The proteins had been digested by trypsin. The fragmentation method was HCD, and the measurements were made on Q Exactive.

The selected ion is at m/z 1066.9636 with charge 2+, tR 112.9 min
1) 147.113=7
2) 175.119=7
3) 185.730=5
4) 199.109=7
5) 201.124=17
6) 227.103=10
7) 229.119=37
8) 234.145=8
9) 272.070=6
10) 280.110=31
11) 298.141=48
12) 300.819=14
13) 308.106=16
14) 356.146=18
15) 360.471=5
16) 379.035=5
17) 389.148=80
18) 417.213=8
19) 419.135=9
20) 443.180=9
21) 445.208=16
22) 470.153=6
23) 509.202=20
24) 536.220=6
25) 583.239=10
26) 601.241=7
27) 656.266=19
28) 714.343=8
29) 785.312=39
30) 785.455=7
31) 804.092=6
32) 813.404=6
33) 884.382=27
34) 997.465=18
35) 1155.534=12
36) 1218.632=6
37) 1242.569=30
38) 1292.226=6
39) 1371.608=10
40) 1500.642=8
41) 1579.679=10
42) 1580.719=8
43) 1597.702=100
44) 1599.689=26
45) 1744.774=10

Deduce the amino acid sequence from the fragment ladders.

A precursor at m/z 1066.9636 with charge 2+ means a neutral mass of 2131.913 Da.

Here is the y series, read from the C-terminus and starting from water plus a proton (19.018):
y1 147.113: +128.095 = K
y2 234.145: +87.032 = S
y4 509.202: +275.057 = a gap that could be C(+57.02) + D
y5 656.266: +147.064 = F
y6 785.312: +129.046 = E
y7 884.382: +99.070 = V
y8 997.465: +113.083 = L/I
y10 1155.534: +158.069 = a gap that could be A + S, or G + T
y11 1242.569: +87.035 = S
y12 1371.608: +129.039 = E
y13 1500.642: +129.034 = E
y14 1597.702: +97.060 = P
y15 1744.774: +147.072 = F
Spacing between the final y ion and MH+: 388.15 = an unassigned stretch

b series, read from the N-terminus, beginning at a proton (1.007):
b2 229.119: +228.112 = a gap that could be D + L/I, or E + V, or M + P
b3 389.148: +160.029 = C(+57.02)
b4 536.220: +147.072 = F

From these steps alone: <gap 228.112>C(cam)FPEES<gap 158.069>LVEF<gap 275.057>SK. Read L as L or I.

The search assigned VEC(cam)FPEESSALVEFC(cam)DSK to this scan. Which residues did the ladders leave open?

Gap 228.112 -> VE (228.111)
Gap 158.069 -> SA (158.069)
Gap 275.057 -> C(cam)D (275.058)
Calculated mass 2131.908 Da; observed 2131.913 Da.

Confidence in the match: confident
Annotation: 147.113 = y1; 199.109 = internal PE-CO; 201.124 = a2; 227.103 = internal PE; 229.119 = b2; 234.145 = y2; 280.110 = internal C(cam)F-CO; 308.106 = internal C(cam)F; 356.146 = internal PEE; 389.148 = b3; 443.180 = internal PEES; 509.202 = y4; 536.220 = b4; 656.266 = y5; 785.312 = y6; 884.382 = y7; 997.465 = y8; 1155.534 = y10; 1242.569 = y11; 1371.608 = y12; 1500.642 = y13; 1579.679 = y14-H2O; 1597.702 = y14; 1744.774 = y15